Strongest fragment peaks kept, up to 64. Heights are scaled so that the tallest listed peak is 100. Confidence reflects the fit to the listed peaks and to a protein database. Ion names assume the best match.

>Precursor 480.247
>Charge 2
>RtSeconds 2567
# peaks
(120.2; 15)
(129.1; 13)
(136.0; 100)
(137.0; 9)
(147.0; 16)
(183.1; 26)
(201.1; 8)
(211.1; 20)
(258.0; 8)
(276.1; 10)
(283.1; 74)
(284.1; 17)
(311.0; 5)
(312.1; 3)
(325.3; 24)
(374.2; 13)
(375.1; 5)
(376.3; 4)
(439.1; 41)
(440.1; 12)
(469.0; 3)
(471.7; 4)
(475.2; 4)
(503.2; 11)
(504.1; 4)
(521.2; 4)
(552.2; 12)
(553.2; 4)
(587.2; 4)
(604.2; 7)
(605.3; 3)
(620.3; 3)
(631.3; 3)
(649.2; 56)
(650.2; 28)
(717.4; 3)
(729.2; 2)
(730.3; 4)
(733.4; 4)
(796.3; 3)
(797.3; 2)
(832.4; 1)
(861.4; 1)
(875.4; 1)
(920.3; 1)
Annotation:
| m/z | ion |
|---|---|
| 120.2 | imm. F |
| 129.1 | y_1-H2O |
| 147.0 | y_1 |
| 258.0 | y_2-H2O |
| 276.1 | y_2 |
| 283.1 | a_2 |
| 311.0 | b_2 |
| 325.3 | y_5++ |
| 439.1 | y_3 |
| 440.1 | y_3 isotope |
| 503.2 | b_4-H2O |
| 504.1 | b_4-H2O isotope |
| 521.2 | b_4 |
| 552.2 | y_4 |
| 553.2 | y_4 isotope |
| 631.3 | y_5-H2O |
| 649.2 | y_5 |
| 650.2 | y_5 isotope |
| 796.3 | y_6 |
First choice: YFPIYEK (99%)
Formula: C49H66N8O12 | Intensity explained: 58% | Bonds covered: 6 of 6 | Neutral mass: 958.479 Da | Residues the ladder does not order: none

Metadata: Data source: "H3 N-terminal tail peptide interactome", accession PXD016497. Taxonomy: Xenopus laevis. The sample: material: egg extract; extract: biotinylated H3.3 N-terminal tail peptide pull-down, streptavidin beads. The digestion used trypsin. The mass spectrometer used was Orbitrap Fusion, with HCD as the fragmentation method. Expect fragment mass errors of up to 0.5 m/z.